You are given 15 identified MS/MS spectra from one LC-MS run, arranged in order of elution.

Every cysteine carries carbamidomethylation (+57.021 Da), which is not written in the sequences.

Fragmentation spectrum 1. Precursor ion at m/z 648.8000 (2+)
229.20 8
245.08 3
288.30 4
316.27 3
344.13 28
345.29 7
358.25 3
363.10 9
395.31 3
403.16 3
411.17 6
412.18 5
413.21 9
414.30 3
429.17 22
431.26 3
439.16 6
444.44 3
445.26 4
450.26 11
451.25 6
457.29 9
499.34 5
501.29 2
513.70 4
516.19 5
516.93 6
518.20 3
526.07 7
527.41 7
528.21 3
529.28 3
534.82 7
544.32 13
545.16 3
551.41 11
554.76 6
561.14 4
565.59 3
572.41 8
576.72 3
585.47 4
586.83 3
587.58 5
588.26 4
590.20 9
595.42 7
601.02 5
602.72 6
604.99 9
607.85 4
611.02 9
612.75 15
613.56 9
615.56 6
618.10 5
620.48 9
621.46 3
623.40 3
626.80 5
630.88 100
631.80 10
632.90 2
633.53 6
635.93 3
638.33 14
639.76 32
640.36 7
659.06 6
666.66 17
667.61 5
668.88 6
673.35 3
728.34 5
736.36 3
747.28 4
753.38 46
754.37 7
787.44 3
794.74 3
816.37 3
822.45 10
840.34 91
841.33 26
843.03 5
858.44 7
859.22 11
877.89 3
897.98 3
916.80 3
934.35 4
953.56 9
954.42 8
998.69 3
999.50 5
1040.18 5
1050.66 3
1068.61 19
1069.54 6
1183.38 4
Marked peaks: [(229.20, "b2"), (316.27, "a3"), (344.13, "b3"), (363.10, "y3"), (429.17, "a4"), (439.16, "b4-H2O"), (450.26, "y4"), (457.29, "b4"), (544.32, "b5"), (545.16, "b5 13C"), (551.41, "y5"), (620.48, "y6-H2O"), (638.33, "y6"), (639.76, "precursor-H2O(2+)"), (728.34, "b7-H2O"), (736.36, "y7-NH3"), (753.38, "y7"), (754.37, "y7 13C"), (822.45, "y8-H2O"), (840.34, "y8"), (841.33, "y8 13C"), (934.35, "b9"), (953.56, "y9"), (1068.61, "y10"), (1069.54, "y10 13C")]
Candidate peptides:
1) LDDLSDSTSTSR [firm, 99%]
Mods: none
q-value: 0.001
Cleavage: one end was not made by the enzyme

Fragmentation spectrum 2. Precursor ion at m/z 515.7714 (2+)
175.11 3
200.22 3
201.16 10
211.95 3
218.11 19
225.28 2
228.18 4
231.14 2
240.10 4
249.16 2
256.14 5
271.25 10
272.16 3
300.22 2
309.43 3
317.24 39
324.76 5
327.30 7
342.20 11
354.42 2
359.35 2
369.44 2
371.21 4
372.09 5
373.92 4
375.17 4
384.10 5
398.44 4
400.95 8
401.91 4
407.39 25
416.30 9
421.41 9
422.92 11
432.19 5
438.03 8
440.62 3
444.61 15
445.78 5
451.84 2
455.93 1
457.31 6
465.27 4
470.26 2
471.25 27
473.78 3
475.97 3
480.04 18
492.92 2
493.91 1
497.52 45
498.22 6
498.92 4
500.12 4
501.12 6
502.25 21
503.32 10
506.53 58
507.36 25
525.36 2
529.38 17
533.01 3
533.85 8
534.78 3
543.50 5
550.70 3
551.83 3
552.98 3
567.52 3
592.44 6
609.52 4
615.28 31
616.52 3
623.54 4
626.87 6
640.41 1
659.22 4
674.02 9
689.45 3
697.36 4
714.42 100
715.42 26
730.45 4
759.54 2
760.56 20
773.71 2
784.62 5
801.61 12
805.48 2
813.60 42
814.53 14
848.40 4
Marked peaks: [(201.16, "y2-NH3"), (218.11, "y2"), (271.25, "b3"), (317.24, "y3"), (342.20, "b4"), (416.30, "y4"), (502.25, "b5"), (506.53, "precursor-H2O(2+)"), (529.38, "y5"), (615.28, "b6"), (689.45, "y6"), (697.36, "b7-NH3"), (714.42, "b7"), (715.42, "b7 13C"), (760.56, "y7"), (813.60, "b8"), (814.53, "b8 13C")]
Candidate peptides:
1) AAQACLVVQA [firm, 99%]
Mods: only the fixed ones
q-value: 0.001
Cleavage: one end was not made by the enzyme

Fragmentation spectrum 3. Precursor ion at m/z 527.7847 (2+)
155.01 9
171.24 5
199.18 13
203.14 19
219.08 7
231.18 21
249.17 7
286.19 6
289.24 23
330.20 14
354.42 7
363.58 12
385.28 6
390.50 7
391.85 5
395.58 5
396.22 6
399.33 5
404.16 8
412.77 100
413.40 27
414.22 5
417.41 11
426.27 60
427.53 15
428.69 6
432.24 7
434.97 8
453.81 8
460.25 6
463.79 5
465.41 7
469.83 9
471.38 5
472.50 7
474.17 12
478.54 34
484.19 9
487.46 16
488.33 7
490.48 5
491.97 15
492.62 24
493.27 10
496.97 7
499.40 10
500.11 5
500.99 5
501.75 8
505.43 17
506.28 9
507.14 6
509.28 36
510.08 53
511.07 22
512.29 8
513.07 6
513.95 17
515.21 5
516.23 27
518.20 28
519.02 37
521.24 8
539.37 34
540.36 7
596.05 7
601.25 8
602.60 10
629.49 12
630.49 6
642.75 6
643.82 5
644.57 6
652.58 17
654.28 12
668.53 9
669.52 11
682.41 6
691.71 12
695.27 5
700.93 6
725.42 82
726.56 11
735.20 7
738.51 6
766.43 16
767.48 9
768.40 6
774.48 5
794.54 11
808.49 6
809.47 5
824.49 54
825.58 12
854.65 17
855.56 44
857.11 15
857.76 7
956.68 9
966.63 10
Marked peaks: [(203.14, "a2"), (231.18, "b2"), (289.24, "y3"), (330.20, "b3"), (412.77, "y7(2+)"), (426.27, "y4"), (478.54, "y8(2+)"), (516.23, "b4"), (519.02, "precursor-H2O(2+)"), (539.37, "y5"), (540.36, "y5 13C"), (629.49, "b5"), (630.49, "b5 13C"), (725.42, "y6"), (726.56, "y6 13C"), (766.43, "b6"), (767.48, "b6 13C"), (824.49, "y7"), (825.58, "y7 13C")]
Candidate peptides:
1) VMVWIHGGR [firm, 99%]
Mods: none
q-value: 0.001
Cleavage: one end was not made by the enzyme

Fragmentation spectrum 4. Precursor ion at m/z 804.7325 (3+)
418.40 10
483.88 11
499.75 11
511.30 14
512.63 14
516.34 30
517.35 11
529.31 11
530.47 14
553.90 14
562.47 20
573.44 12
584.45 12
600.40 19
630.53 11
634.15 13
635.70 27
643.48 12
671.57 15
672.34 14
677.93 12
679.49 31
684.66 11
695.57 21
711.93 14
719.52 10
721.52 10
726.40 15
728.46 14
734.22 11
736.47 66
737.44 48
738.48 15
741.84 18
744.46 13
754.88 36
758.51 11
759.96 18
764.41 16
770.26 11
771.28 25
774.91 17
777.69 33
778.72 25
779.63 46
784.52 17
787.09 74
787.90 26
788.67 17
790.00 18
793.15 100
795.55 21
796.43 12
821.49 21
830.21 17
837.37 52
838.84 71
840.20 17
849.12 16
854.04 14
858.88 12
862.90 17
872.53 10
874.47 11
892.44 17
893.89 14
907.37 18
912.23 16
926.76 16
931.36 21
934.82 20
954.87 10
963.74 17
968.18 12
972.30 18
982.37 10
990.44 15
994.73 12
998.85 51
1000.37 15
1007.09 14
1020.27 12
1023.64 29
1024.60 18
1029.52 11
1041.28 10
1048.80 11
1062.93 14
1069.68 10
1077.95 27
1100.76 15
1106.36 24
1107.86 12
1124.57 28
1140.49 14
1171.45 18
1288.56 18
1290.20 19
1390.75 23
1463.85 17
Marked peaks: [(511.30, "b5-H2O"), (516.34, "y4"), (517.35, "y4 13C"), (529.31, "b5"), (600.40, "b6"), (671.57, "b7"), (679.49, "y5"), (695.57, "b14(2+)"), (736.47, "y6"), (779.63, "b15-H2O(2+)"), (837.37, "y7"), (838.84, "b16(2+)"), (998.85, "b19(2+)"), (1023.64, "y8"), (1024.60, "y8 13C"), (1062.93, "b20(2+)"), (1124.57, "y9"), (1288.56, "b13")]
Candidate peptides:
1) LTSNIAANTESSVTWTGYVQNR [good, 90%]
Mods: none
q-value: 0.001
Cleavage: one end was not made by the enzyme

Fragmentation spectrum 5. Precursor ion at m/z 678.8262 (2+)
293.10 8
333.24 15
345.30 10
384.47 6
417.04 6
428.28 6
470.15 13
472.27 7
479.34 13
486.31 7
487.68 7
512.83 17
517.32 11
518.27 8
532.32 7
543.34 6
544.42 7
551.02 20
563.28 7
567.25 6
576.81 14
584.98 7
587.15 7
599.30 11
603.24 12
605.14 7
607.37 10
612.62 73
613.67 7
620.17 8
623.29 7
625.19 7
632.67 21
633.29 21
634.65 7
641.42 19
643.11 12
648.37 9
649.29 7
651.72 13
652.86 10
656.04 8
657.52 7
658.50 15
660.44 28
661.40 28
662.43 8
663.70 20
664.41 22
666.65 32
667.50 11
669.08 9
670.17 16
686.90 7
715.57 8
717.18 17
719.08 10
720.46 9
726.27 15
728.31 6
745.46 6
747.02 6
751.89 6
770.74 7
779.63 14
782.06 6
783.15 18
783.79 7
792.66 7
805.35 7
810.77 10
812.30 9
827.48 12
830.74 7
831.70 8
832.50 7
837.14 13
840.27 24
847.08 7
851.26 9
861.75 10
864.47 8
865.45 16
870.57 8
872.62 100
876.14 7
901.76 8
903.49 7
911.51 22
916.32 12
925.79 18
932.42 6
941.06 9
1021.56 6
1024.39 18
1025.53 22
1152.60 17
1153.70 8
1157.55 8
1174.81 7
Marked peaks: [(333.24, "y3"), (428.28, "y4-H2O"), (517.32, "y5"), (664.41, "y6"), (827.48, "y7"), (911.51, "b9"), (1152.60, "b11"), (1153.70, "b11 13C")]
Candidate peptides:
1) SLGASNYFALQAD [good, 85%]
Mods: none
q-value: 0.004
Cleavage: one end was not made by the enzyme

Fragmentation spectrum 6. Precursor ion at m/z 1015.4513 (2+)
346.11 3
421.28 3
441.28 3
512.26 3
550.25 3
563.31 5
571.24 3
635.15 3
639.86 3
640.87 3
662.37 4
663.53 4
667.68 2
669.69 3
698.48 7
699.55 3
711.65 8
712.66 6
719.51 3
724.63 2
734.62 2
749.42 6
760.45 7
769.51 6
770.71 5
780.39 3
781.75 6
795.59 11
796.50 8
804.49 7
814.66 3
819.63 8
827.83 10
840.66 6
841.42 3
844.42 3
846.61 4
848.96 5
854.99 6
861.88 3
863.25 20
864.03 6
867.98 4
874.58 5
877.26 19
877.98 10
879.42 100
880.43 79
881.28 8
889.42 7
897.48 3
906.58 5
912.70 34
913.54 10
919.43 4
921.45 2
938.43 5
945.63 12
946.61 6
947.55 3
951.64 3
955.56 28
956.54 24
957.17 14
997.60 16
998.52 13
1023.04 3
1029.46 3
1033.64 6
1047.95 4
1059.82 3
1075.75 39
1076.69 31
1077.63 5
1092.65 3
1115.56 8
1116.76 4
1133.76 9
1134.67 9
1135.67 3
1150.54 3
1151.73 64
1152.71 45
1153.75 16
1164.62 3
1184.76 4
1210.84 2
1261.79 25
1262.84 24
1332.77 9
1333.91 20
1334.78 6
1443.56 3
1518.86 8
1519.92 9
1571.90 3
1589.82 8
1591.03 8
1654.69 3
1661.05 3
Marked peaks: [(441.28, "y4"), (512.26, "y5"), (698.48, "y7"), (699.55, "y7 13C"), (769.51, "y8"), (780.39, "b6"), (795.59, "b14(2+)"), (879.42, "b7"), (912.70, "b16(2+)"), (955.56, "y9"), (1075.75, "b9"), (1076.69, "b9 13C"), (1133.76, "y11-H2O"), (1151.73, "y11"), (1152.71, "y11 13C"), (1261.79, "b10"), (1262.84, "b10 13C"), (1332.77, "b11"), (1518.86, "b13"), (1519.92, "b13 13C"), (1571.90, "b14-H2O"), (1589.82, "b14")]
Candidate peptides:
1) FMDRDDVPVWAGEAYAST [firm, 99%]
Mods: none
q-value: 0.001
Cleavage: one end was not made by the enzyme

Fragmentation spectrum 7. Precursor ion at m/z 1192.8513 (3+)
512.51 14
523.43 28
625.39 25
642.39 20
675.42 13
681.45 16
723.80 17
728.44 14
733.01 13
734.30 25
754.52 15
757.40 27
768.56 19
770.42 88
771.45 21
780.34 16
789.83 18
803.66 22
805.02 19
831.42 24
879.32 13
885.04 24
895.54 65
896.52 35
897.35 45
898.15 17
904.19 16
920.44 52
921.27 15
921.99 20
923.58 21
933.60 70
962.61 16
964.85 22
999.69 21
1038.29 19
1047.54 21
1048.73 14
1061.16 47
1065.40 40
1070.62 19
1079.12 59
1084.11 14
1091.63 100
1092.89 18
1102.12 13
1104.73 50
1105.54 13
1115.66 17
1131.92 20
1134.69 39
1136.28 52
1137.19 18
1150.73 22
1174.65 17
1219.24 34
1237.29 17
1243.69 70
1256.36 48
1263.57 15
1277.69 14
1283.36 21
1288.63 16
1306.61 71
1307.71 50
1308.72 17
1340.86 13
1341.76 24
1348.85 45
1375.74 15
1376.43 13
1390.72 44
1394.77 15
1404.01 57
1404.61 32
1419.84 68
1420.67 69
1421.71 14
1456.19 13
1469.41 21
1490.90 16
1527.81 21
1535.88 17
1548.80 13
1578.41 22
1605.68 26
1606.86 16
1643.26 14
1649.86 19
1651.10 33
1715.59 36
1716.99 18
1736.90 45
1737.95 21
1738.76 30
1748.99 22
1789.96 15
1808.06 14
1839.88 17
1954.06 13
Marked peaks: [(523.43, "y4"), (681.45, "b5"), (770.42, "y6"), (771.45, "y6 13C"), (803.66, "b14(2+)"), (885.04, "b15(2+)"), (895.54, "b7"), (896.52, "b7 13C"), (920.44, "b16(2+)"), (933.60, "y7"), (1047.54, "y8"), (1048.73, "y8 13C"), (1079.12, "b19(2+)"), (1091.63, "b9"), (1104.73, "y9"), (1105.54, "y9 13C"), (1174.65, "y10-NH3"), (1256.36, "b23-H2O(2+)"), (1277.69, "b10"), (1288.63, "y11-H2O"), (1306.61, "y11"), (1307.71, "y11 13C"), (1348.85, "b11"), (1390.72, "y25(2+)"), (1394.77, "b25-H2O(2+)"), (1404.01, "b25(2+)"), (1419.84, "y12"), (1420.67, "y12 13C"), (1548.80, "y13"), (1605.68, "b14"), (1606.86, "b14 13C"), (1649.86, "y14"), (1651.10, "b29(2+)"), (1715.59, "b30(2+)"), (1736.90, "y15"), (1737.95, "y15 13C"), (1808.06, "y16"), (1839.88, "b16")]
Candidate peptides:
1) FM[Oxidation]DRDDVPVWAGEAYASTEIDSGNYSCTFQK isolated at M+1 [good, 90%]
2) FMDRDDVP[Oxidation]VWAGEAYASTEIDSGNYSCTFQK isolated at M+1 [speculative, 5%]
Mods: oxidation on M2
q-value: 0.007

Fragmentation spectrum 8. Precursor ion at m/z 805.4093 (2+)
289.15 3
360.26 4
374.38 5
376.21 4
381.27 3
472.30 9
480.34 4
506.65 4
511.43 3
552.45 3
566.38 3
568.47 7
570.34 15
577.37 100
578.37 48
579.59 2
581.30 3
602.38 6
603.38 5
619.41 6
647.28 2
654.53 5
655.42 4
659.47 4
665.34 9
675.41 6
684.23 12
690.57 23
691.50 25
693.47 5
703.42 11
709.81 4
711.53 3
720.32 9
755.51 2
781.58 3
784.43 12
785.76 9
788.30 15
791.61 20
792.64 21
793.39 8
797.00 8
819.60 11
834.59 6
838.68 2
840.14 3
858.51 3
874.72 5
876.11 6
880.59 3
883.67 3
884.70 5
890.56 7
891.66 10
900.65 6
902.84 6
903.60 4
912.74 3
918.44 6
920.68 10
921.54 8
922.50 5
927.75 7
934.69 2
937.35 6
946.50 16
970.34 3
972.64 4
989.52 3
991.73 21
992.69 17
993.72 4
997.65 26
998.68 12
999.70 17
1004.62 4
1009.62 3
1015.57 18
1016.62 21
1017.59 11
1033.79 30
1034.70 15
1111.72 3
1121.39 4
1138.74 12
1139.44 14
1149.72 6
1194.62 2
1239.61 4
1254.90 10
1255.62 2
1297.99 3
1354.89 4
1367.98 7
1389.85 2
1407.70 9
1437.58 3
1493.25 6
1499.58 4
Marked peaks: [(472.30, "b4"), (480.34, "y4"), (577.37, "y5"), (578.37, "y5 13C"), (602.38, "b5-NH3"), (619.41, "b5"), (684.23, "y12(2+)"), (690.57, "y6"), (703.42, "b6-NH3"), (791.61, "y7"), (819.60, "b7"), (920.68, "b8"), (991.73, "y9"), (992.69, "y9 13C"), (1015.57, "b9-H2O"), (1016.62, "b9-NH3"), (1017.59, "b9-NH3 13C"), (1033.79, "b9"), (1034.70, "b9 13C"), (1138.74, "y10"), (1389.85, "b12-NH3")]
Candidate peptides:
1) DQLDFTVTIPFEGK [firm, 99%]
Mods: none
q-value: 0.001
Cleavage: one end was not made by the enzyme

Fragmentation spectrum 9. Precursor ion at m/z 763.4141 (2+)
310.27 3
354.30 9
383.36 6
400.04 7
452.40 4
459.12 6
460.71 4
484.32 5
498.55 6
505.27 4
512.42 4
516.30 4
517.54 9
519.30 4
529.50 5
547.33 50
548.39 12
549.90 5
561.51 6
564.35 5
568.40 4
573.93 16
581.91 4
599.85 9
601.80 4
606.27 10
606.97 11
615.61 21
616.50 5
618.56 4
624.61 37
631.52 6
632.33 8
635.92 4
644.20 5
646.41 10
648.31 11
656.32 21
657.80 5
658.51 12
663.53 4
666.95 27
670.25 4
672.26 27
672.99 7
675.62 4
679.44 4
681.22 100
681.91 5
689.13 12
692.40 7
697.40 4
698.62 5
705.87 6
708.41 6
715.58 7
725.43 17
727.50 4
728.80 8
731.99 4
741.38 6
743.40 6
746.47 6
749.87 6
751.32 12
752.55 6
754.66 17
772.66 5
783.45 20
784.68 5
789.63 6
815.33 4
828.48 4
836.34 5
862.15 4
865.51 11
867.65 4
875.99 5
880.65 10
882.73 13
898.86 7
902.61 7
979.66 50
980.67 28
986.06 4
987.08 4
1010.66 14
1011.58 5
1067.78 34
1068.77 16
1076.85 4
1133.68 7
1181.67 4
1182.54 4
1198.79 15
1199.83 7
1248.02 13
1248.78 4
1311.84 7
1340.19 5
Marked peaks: [(310.27, "b3-H2O"), (498.55, "b5-H2O"), (516.30, "b5"), (529.50, "y5-H2O"), (547.33, "y5"), (548.39, "y5 13C"), (599.85, "y12(2+)"), (624.61, "b13(2+)"), (646.41, "y6"), (681.22, "b14(2+)"), (725.43, "b8-H2O"), (743.40, "b8"), (754.66, "precursor-H2O(2+)"), (783.45, "y7"), (865.51, "y8-NH3"), (880.65, "b9"), (882.73, "y8"), (979.66, "b10"), (980.67, "b10 13C"), (1010.66, "y10"), (1011.58, "y10 13C"), (1067.78, "y11"), (1068.77, "y11 13C"), (1076.85, "b11"), (1133.68, "b12"), (1181.67, "y12-NH3"), (1182.54, "y12-NH3 13C"), (1198.79, "y12"), (1199.83, "y12 13C"), (1248.02, "b13"), (1311.84, "y13")]
Candidate peptides:
1) ITIMGGAVHVPGNLF [firm, 99%]
Mods: none
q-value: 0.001
Cleavage: one end was not made by the enzyme

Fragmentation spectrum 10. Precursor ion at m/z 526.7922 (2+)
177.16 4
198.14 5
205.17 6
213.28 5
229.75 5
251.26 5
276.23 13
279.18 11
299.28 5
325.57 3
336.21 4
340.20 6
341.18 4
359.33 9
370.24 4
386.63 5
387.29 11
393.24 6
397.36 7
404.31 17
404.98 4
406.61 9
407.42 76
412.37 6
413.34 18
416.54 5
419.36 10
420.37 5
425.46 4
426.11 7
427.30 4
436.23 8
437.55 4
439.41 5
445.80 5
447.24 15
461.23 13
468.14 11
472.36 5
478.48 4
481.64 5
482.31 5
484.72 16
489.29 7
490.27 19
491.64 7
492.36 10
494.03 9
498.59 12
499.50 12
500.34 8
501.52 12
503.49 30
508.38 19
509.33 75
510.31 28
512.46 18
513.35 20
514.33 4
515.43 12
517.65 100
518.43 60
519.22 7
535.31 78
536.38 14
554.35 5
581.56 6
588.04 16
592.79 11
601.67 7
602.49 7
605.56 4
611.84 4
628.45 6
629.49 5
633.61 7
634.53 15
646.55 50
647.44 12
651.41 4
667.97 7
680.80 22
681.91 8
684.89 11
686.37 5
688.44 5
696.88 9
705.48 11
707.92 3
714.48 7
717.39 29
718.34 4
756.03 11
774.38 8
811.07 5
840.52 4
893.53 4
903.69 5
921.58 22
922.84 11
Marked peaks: [(279.18, "y2"), (336.21, "y3"), (407.42, "y4"), (419.36, "b4"), (517.65, "precursor-H2O(2+)"), (535.31, "y5"), (536.38, "y5 13C"), (628.45, "b6-H2O"), (634.53, "y6"), (646.55, "b6"), (647.44, "b6 13C"), (688.44, "y7-NH3"), (705.48, "y7"), (717.39, "b7"), (718.34, "b7 13C"), (921.58, "b9")]
Candidate peptides:
1) LSFAVQAGFI [firm, 99%]
Mods: none
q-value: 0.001
Cleavage: one end was not made by the enzyme

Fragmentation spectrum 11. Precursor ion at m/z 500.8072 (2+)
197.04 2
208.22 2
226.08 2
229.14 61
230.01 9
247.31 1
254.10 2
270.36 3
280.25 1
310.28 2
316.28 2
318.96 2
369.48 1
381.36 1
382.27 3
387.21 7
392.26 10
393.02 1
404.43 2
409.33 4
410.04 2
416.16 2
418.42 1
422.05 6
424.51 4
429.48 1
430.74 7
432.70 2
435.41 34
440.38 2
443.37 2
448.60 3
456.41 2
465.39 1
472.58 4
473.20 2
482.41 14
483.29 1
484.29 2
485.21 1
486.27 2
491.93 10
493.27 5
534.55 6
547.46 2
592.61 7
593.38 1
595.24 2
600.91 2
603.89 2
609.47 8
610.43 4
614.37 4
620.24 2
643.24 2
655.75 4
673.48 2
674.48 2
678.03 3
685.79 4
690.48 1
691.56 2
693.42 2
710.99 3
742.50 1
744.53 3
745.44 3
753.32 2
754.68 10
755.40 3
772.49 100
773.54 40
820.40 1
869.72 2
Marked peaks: [(229.14, "y2"), (392.26, "y3"), (409.33, "b4"), (491.93, "precursor-H2O(2+)"), (609.47, "b6"), (610.43, "b6 13C"), (744.53, "a7"), (772.49, "b7"), (773.54, "b7 13C")]
Candidate peptides:
1) VPLVSIYPL [firm, 98%]
Mods: none
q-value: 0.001
Cleavage: one end was not made by the enzyme

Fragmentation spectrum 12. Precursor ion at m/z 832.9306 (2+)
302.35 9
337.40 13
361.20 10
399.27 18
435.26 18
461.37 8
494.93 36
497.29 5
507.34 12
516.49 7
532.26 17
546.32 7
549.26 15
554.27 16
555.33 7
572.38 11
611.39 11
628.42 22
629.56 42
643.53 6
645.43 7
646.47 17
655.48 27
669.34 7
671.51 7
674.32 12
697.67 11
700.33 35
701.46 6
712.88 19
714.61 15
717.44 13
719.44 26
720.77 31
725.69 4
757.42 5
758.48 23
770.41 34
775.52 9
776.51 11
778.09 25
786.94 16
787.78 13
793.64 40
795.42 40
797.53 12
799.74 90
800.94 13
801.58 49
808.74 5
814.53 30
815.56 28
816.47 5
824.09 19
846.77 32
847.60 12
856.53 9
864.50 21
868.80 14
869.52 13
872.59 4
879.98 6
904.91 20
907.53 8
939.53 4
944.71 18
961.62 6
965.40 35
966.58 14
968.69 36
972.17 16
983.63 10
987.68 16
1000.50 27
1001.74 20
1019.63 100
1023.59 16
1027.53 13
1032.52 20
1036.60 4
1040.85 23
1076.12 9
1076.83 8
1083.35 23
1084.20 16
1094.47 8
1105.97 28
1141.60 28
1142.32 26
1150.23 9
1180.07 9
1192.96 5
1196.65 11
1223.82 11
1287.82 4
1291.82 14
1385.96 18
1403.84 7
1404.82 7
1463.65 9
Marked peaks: [(361.20, "y4"), (628.42, "b6-H2O"), (629.56, "b6-NH3"), (646.47, "b6"), (700.33, "y7"), (701.46, "y7 13C"), (775.52, "b7-H2O"), (776.51, "b7-NH3"), (793.64, "b7"), (801.58, "y8"), (824.09, "precursor-H2O(2+)"), (864.50, "b8"), (872.59, "y9"), (965.40, "b9"), (966.58, "b9 13C"), (1019.63, "y10"), (1223.82, "y12"), (1287.82, "b12-NH3"), (1385.96, "b13-H2O"), (1403.84, "b13"), (1404.82, "b13 13C")]
Candidate peptides:
1) LNTLGFFATPELVDAG [good, 90%]
Mods: none
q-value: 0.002
Cleavage: one end was not made by the enzyme

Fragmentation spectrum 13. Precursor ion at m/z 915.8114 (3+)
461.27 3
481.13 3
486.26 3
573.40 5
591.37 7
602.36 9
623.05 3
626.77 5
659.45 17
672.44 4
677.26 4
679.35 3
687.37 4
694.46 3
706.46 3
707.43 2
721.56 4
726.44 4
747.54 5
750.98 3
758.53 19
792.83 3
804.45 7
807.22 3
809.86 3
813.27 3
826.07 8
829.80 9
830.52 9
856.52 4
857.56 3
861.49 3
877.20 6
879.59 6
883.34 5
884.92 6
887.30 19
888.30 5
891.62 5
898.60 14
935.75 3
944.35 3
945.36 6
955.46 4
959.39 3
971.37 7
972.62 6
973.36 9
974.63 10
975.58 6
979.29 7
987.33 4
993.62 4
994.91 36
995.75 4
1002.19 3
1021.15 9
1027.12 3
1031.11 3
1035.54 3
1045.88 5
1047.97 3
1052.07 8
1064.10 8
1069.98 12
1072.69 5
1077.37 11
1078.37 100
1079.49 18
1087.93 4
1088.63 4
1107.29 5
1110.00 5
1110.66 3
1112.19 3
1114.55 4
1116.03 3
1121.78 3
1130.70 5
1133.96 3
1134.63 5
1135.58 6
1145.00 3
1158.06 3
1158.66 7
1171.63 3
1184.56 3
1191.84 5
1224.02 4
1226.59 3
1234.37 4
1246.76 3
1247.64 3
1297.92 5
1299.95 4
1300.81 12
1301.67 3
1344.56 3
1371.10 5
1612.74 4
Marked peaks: [(591.37, "b5"), (602.36, "y5"), (659.45, "y6"), (758.53, "y7"), (829.80, "y15(2+)"), (887.30, "y16(2+)"), (973.36, "b9"), (994.91, "b18(2+)"), (1078.37, "y20(2+)"), (1184.56, "b11")]
Candidate peptides:
1) SNFEIPTALNPSQVIYNVVGNNNIK [firm, 99%]
Mods: none
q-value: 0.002
Cleavage: one end was not made by the enzyme

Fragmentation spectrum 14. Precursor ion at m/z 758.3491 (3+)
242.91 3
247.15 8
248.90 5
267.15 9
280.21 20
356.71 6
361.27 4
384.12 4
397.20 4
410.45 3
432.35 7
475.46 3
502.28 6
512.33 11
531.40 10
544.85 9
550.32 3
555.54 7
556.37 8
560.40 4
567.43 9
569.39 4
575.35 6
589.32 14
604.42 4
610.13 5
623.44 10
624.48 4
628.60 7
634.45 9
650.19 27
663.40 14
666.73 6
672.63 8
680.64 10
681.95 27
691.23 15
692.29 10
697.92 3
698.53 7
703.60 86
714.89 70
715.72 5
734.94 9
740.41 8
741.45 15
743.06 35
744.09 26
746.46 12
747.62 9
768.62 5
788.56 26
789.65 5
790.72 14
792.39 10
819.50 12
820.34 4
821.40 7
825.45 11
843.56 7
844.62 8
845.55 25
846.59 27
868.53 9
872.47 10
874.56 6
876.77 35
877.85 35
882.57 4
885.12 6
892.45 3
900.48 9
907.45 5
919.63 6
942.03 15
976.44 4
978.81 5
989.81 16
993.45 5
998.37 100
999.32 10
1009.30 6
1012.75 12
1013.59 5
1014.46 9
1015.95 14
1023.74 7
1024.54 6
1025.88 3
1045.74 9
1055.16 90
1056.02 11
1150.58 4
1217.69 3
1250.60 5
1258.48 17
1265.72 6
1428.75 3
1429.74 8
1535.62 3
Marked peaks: [(361.27, "b4"), (512.33, "b11(2+)"), (531.40, "b6"), (634.45, "y5"), (691.23, "y6"), (714.89, "b14(2+)"), (743.06, "b15(2+)"), (788.56, "y7"), (789.65, "y7 13C"), (819.50, "b9"), (820.34, "b9 13C"), (845.55, "y8"), (876.77, "b18(2+) or b10"), (976.44, "y9"), (998.37, "b20(2+)"), (1023.74, "b11"), (1024.54, "b11 13C"), (1045.74, "b21-H2O(2+)"), (1250.60, "y11"), (1428.75, "b14")]
Candidate peptides:
1) VGGFVAGCAGFCNMGPGIQNLF [good, 90%]
Mods: only the fixed ones
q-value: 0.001
Cleavage: one end was not made by the enzyme

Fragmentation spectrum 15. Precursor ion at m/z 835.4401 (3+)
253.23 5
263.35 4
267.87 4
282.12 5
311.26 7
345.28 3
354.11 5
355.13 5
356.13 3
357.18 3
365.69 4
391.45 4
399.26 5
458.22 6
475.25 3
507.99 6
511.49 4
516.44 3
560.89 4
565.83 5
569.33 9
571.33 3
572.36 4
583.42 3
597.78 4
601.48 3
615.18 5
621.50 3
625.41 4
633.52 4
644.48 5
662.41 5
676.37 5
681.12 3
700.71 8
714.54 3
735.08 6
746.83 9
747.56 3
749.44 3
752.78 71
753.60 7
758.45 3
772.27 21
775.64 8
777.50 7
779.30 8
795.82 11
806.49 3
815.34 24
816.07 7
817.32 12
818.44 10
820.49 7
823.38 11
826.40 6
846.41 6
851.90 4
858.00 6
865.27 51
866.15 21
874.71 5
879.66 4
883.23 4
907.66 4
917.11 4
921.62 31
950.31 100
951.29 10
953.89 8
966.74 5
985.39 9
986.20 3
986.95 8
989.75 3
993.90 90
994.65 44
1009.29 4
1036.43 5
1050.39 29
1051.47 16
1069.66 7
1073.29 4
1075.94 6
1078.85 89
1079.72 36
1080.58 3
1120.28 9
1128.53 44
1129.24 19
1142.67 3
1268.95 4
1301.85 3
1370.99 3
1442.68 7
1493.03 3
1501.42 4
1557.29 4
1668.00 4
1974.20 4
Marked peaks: [(662.41, "b7"), (700.71, "y18(3+)"), (714.54, "y11(2+)"), (746.83, "y20-H2O(3+) or y20-NH3(3+)"), (752.78, "y20(3+)"), (772.27, "y12(2+)"), (795.82, "y21-H2O(3+) or y21-NH3(3+)"), (815.34, "y13(2+)"), (865.27, "y14(2+)"), (921.62, "y15(2+)"), (950.31, "y16(2+)"), (953.89, "b18(2+)"), (993.90, "y17(2+)"), (1050.39, "y18(2+)"), (1078.85, "y19(2+)"), (1128.53, "y20(2+)")]
Candidate peptides:
1) TFVGLSGLVSDAQTLFNRFQFR isolated at M+1 [good, 90%]
2) TFVGLSGLVSDAQ[Deamidated]TLFNRFQFR [speculative, 5%]
Mods: none
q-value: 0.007

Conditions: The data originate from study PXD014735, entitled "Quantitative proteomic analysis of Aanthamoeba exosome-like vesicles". The material is from Acanthamoeba castellanii. Experimental condition: strain: ATCC 30010; material: extracellular vesicles from culture supernatant; medium: PYG medium (proteose peptone yeast extract glucose); extract: exosome-like vesicle protein, trypsin digest, desalted. Protease: trypsin. Instrument: LTQ Orbitrap (fragmentation by CID). Fragments were measured at unit resolution, so match them within 0.5 m/z.